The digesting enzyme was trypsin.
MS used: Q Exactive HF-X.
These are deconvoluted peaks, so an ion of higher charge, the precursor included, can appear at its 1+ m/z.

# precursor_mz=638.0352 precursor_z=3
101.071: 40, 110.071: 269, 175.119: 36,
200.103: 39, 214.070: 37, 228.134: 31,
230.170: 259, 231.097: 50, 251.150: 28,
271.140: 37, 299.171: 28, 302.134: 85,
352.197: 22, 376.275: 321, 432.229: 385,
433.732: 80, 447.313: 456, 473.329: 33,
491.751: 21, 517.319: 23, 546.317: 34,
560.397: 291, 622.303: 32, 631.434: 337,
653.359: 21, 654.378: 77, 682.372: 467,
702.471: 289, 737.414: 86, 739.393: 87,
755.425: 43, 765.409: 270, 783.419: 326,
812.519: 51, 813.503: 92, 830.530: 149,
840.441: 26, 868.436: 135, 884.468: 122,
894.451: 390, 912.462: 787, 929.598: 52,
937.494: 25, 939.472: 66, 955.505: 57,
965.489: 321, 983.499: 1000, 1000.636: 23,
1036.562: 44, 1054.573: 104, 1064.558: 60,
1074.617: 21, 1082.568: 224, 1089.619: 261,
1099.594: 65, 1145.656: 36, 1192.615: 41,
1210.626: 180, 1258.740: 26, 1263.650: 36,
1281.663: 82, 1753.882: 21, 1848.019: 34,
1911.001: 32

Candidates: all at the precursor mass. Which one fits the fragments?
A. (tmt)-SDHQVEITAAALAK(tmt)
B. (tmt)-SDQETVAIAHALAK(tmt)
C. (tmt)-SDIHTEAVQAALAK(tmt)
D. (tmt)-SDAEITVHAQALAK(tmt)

The peptide is (tmt)-SDIHTEAVQAALAK(tmt) (C). Matched b and y ions: 8 for A, 6 for B, 16 for C and 8 for D.

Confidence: confident, 99%
Marked peaks:
101.071: immonium Q
110.071: immonium H
200.103: int QA
228.134: int VQ
230.170: tag ion
231.097: int TE
251.150: int IH
271.140: int QAA
299.171: int AVQ
302.134: int TEA
352.197: int IHT
376.275: y_1
432.229: b_2
447.313: y_2
517.319: a_3
560.397: y_3
631.434: y_4
654.378: a_4
682.372: b_4
702.471: y_5
755.425: a_5
765.409: b_5-H2O
783.419: b_5
813.503: y_6-NH3
830.530: y_6
884.468: a_6
894.451: b_6-H2O
912.462: b_6
929.598: y_7
955.505: a_7
965.489: b_7-H2O
983.499: b_7
1000.636: y_8
1054.573: a_8
1064.558: b_8-H2O
1082.568: b_8
1192.615: b_9-H2O
1210.626: b_9
1263.650: b_10-H2O
1281.663: b_10